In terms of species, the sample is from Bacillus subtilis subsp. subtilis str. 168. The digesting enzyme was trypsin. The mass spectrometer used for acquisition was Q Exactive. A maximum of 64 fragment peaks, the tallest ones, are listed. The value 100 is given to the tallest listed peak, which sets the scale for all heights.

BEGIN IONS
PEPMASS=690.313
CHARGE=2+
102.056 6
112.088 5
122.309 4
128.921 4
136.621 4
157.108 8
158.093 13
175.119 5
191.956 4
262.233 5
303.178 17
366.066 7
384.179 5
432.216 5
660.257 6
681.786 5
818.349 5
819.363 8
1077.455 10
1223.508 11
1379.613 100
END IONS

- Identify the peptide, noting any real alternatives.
  1. RFEEQEEEAGR | 99%

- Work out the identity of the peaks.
  102.056 is imm. E, 112.088 is imm. R-17, 157.108 is y1-18, 158.093 is y1-17, 175.119 is y1, 303.178 is y3, 432.216 is y4, 818.349 is y7, 819.363 is b6, 1077.455 is b8, 1223.508 is y10, 1379.613 is parent

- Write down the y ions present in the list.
  y1, y3, y4, y7 and y10.